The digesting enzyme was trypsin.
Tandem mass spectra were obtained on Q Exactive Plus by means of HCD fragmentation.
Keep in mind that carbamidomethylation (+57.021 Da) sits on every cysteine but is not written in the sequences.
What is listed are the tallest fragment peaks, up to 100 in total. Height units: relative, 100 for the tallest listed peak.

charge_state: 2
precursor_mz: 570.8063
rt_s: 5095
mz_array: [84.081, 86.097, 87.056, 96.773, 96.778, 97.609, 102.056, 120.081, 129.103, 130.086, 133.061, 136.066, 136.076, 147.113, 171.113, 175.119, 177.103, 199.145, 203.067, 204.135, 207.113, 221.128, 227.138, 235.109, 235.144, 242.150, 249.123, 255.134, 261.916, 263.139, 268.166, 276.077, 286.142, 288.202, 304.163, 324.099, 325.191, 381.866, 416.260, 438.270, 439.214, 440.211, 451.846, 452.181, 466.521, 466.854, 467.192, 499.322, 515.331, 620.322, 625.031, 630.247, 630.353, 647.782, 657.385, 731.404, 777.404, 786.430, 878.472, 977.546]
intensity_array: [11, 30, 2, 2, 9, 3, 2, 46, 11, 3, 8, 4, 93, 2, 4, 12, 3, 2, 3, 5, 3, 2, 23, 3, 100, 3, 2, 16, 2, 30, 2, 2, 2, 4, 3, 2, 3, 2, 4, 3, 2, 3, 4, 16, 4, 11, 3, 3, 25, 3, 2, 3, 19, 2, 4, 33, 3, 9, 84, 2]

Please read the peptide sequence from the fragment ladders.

Converting the precursor at m/z 570.8063 (2+) to neutral mass gives 1139.598 Da.

y fragments, read from the C-terminus, starting with one water and one proton (19.018):
y1 175.119: +156.101 = R
y2 288.202: +113.083 = L/I
y3 416.260: +128.058 = Q
y4 515.331: +99.071 = V
y5 630.353: +115.022 = D
y6 731.404: +101.051 = T
y7 878.472: +147.068 = F
y8 977.546: +99.074 = V
Spacing between the final y ion and MH+: 163.06 = Y

The matching sequence is YVFTDVQLR, which has a calculated mass of 1139.598 Da. These steps cannot tell L from I.

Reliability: 99%
Assignments: imm L/I = 86.097, imm F = 120.081, imm Y = 136.076, y1 = 175.119, internal FT-CO = 221.128, a2 = 235.144, internal QL = 242.150, internal FT = 249.123, b2 = 263.139, y2 = 288.202, y3 = 416.260, y4 = 515.331, y5 = 630.353, y6 = 731.404, y7 = 878.472, y8 = 977.546